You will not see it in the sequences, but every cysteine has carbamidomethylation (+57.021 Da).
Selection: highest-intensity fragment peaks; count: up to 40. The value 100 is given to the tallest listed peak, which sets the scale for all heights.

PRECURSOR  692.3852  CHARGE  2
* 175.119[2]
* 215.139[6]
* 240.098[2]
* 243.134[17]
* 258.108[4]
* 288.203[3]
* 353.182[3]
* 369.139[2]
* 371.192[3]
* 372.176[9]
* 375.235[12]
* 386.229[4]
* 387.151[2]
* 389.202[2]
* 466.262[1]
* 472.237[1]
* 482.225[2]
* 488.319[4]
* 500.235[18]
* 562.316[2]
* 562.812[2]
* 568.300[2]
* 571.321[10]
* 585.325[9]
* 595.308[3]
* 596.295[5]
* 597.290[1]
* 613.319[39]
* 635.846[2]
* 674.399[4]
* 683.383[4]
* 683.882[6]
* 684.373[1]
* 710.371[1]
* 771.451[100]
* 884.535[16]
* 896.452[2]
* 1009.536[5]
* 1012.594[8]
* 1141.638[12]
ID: LEEQLPWLSLR
Assignment confidence: secure
Mods: none
Calculated monoisotopic mass: 1382.7558 Da
Mass error: +0.0 ppm
Share of listed intensity explained: 98%
Order not fixed by the main ion series: none
What each peak is:
y(1)	175.119
a(2)	215.139
int(EQ-18)	240.098
b(2)	243.134
int(EQ)	258.108
y(2)	288.203
int(EQL-18)	353.182
int(EEQ-18)	369.139
int(EQL)	371.192
b(3)	372.176
y(3)	375.235
y(6)(2+)	386.229
int(EEQ)	387.151
a(4)	472.237
b(4)-18	482.225
y(4)	488.319
b(4)	500.235
y(9)-18(2+)	562.316
y(9)-17(2+)	562.812
y(9)(2+)	571.321
a(5)	585.325
b(5)-18	595.308
b(5)-17	596.295
b(5)	613.319
y(10)(2+)	635.846
y(5)	674.399
p-18(2+)	683.383
p-18(2+)+i	683.882
b(6)	710.371
y(6)	771.451
y(7)	884.535
b(7)	896.452
b(8)	1009.536
y(8)	1012.594
y(9)	1141.638

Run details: The sample: run type: standard. The fragments were produced by HCD. These are synthetic peptides, not a digest.